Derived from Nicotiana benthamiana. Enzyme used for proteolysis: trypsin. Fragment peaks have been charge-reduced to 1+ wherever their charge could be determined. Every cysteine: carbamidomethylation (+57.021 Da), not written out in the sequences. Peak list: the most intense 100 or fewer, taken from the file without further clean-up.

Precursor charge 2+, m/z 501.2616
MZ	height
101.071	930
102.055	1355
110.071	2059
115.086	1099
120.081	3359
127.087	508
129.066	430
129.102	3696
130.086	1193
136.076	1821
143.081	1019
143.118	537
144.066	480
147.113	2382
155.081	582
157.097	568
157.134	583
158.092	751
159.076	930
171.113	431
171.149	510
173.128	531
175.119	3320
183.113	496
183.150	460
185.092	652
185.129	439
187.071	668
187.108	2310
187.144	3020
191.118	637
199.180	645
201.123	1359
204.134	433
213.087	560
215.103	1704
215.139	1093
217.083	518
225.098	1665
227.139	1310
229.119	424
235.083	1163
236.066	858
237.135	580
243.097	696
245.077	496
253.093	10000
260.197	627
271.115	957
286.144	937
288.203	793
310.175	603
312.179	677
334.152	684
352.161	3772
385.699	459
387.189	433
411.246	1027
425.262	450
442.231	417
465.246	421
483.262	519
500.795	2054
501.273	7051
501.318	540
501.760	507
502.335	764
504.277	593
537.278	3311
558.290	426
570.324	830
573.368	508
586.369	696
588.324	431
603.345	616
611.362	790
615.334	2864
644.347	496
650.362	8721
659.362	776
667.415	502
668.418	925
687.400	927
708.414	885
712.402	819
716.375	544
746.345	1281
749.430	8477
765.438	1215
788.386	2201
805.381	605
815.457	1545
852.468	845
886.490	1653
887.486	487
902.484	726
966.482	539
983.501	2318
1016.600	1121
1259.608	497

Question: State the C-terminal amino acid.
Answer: That is arginine (R).

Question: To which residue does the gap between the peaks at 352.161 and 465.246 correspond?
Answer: Between the peaks lies a gap of 113.085, matching leucine or isoleucine (L/I), for which the residue mass is 113.084.

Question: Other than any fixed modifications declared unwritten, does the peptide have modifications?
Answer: No modifications to list.

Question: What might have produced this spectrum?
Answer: DHVLSQFR
Match probability: 99%
Could also be: none close

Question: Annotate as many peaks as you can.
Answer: 101.071 -> imm. Q | 110.071 -> imm. H | 120.081 -> imm. F | 158.092 -> y1-NH3 | 175.119 -> y1 | 225.098 -> a2 | 235.083 -> b2-H2O | 253.093 -> b2 | 334.152 -> b3-H2O | 352.161 -> b3 | 465.246 -> b4 | 537.278 -> y4 | 650.362 -> y5 | 749.430 -> y6 | 886.490 -> y7 | 887.486 -> y7 isotope

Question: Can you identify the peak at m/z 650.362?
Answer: m/z 650.362 is assigned as y5, that is, the last 5 residues (LSQFR), charge 1+.

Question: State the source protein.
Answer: RNA helicase (LOC104245772, A0A1U7Y6I0, Nicotiana sylvestris), residues 442 to 449 (not unique: other genes encoding it, 2).

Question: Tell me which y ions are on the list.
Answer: y1, y4, y5, y6 and y7.

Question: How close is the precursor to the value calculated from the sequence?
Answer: m/z calculated: 501.2618. Resulting error: -0.4 ppm.